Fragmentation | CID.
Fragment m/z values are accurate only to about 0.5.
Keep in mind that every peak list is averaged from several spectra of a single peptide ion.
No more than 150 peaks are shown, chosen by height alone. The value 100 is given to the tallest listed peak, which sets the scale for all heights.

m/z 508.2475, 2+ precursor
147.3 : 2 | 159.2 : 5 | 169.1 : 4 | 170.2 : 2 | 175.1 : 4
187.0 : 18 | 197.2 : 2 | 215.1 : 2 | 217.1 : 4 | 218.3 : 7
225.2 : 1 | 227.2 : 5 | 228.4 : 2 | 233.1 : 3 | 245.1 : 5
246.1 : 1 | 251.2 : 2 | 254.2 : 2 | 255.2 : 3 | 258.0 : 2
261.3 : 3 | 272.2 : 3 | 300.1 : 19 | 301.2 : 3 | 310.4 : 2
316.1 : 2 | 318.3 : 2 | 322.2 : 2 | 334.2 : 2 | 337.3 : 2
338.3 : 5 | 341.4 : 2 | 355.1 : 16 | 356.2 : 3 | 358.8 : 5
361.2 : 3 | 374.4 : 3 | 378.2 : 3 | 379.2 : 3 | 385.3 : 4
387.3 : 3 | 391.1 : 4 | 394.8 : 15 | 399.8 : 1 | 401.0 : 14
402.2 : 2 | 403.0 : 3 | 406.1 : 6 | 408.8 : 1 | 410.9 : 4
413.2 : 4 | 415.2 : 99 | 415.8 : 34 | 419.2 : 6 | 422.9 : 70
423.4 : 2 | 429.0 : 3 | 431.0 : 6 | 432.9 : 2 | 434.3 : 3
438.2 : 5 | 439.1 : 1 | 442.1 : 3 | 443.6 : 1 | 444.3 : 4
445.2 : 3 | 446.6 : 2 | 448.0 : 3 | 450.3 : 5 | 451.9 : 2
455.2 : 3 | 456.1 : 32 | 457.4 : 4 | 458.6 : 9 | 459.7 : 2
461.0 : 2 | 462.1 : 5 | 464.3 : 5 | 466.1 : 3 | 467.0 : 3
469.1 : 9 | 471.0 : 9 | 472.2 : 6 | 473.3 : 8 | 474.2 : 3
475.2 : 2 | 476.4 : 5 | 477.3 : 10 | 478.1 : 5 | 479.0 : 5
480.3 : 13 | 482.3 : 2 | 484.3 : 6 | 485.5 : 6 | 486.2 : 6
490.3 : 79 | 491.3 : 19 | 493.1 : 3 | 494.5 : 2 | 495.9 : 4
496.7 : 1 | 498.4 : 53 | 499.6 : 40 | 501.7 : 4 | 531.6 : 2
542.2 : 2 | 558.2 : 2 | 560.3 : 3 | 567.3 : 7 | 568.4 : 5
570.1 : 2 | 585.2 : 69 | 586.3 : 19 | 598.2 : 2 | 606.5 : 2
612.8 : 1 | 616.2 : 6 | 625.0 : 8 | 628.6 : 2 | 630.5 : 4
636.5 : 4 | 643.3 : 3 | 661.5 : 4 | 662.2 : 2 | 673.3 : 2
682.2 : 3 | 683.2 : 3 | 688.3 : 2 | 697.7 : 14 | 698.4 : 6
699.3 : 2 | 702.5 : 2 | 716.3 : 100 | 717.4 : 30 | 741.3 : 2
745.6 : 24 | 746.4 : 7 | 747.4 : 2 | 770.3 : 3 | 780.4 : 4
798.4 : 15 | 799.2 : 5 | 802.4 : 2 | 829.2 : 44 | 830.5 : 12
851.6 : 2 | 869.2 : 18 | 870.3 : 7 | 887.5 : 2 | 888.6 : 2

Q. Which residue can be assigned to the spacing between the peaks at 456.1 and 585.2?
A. It works out to 129.1, which fits glutamate (E) (residue mass 129.0).

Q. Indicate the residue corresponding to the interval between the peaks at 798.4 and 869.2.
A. A gap of 70.8 fits alanine (A), residue mass 71.0.

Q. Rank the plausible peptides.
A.
* GELMETHAK [almost certain]

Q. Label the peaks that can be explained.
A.
187.0: b2
300.1: b3
355.1: y3
356.2: y3 iso1
415.2: y7^2
438.2: y4-H2O
456.1: y4
585.2: y5
586.3: y5 iso1
716.3: y6
717.4: y6 iso1
798.4: b7
829.2: y7
869.2: b8
870.3: b8 iso1

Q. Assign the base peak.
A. The ion y6 gives the peak at m/z 716.3; it corresponds to the last 6 residues (METHAK), charge 1+.

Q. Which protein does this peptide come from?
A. Elongation factor 3 (tef3, O94489), residues 850 to 858.